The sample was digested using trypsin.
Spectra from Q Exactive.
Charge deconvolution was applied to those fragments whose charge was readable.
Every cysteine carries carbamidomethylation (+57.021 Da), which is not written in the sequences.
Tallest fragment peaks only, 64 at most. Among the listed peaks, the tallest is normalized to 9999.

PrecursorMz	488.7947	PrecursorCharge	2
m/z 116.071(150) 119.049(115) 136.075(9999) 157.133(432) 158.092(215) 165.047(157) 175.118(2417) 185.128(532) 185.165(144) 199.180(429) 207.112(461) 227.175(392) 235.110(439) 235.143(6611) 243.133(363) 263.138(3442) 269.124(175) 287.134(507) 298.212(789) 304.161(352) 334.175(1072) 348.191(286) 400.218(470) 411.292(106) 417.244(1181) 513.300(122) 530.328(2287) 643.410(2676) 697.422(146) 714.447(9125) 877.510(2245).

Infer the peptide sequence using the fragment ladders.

The uncharged mass of the precursor at m/z 488.7947 (2+) is 975.575 Da.

y ions read from the C-terminal end; the starting point is water plus a proton (19.018):
y1 175.118: +156.100 = R
y2 304.161: +129.043 = E
y3 417.244: +113.083 = L/I
y4 530.328: +113.084 = L/I
y5 643.410: +113.082 = L/I
y6 714.447: +71.037 = A
y7 877.510: +163.063 = Y
Final y -> MH+: 99.07 = V

The b-ion series, read from the N-terminus, with a start of 1.007 (one proton):
b2 263.138: +262.131 = a gap that could be V + Y
b3 334.175: +71.037 = A

The sequence assigned to this spectrum is VYALLLER, and its computed mass is 975.575 Da. The mass differences alone cannot distinguish L from I.

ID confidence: high, 99%
Marked peaks: Imm-Y (136.075) | int(AL-CO) (157.133) | y(1)-NH3 (158.092) | y(1) (175.118) | int(AL) (185.128) | int(LL-CO) (199.180) | int(LL) (227.175) | a(2) (235.143) | int(LE) (243.133) | b(2) (263.138) | y(2)-NH3 (287.134) | int(ALL) (298.212) | y(2) (304.161) | b(3) (334.175) | int(YAL) (348.191) | y(3)-NH3 (400.218) | int(ALLL) (411.292) | y(3) (417.244) | y(4)-NH3 (513.300) | y(4) (530.328) | y(5) (643.410) | y(6)-NH3 (697.422) | y(6) (714.447) | y(7) (877.510)